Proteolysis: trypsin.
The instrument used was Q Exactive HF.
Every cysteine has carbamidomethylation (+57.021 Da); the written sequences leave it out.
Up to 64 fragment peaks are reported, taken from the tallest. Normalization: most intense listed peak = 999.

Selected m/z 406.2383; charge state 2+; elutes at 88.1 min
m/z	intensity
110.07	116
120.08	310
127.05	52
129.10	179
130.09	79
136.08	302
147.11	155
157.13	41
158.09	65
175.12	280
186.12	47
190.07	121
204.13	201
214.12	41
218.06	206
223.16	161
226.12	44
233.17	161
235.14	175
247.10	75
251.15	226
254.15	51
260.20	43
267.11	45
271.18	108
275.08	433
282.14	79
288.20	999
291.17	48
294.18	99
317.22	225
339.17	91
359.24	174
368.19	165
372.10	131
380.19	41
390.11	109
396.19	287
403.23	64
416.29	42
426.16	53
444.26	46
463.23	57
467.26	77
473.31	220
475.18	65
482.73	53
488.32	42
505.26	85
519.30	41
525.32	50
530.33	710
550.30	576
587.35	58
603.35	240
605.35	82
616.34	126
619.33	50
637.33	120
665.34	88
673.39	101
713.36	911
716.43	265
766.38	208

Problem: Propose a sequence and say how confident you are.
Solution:
  [Gln->pyro-Glu]-QGLGGVLGK	confident, 99%

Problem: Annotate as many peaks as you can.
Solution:
129.10,y1-18
130.09,y1-17
147.11,y1
186.12,y2-18
204.13,y2
214.12,int GGV
254.15,a3
282.14,b3
317.22,y3
339.17,b4
368.19,a5
396.19,b5
416.29,y4
473.31,y5
530.33,y6

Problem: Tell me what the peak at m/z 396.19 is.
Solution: Ion: b5. m/z: 396.19. Corresponds to the first 5 residues (QGLGG), charge 1+.

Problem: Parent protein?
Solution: Dense granule protein DG32 (BN1205_054660, B9Q183, Toxoplasma gondii), residues 65 to 73.

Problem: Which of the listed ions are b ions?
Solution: b3, b4 and b5.

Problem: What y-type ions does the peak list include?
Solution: y1, y2, y3, y4, y5 and y6.